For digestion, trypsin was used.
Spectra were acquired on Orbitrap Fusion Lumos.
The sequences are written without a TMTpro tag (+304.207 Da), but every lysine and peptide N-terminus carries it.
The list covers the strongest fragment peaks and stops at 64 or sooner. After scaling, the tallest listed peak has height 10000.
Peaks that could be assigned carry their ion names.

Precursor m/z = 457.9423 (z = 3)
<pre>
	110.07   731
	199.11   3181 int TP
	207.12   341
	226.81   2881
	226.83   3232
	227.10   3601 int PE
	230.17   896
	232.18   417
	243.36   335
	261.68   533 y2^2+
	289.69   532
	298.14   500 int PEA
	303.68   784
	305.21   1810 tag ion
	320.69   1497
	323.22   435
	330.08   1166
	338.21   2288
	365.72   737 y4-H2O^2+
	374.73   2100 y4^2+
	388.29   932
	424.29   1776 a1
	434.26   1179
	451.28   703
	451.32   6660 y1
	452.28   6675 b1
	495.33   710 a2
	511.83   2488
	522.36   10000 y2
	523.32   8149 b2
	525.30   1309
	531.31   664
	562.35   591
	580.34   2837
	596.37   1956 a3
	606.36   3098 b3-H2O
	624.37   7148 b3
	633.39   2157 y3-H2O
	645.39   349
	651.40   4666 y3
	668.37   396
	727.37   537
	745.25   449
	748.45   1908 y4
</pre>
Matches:
1. FATPEAK	near certain, 99%
Precursor mass error: -0.3 ppm
Backbone bonds with an ion: 6 of 6
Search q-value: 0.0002
Residues whose order the peaks leave open: none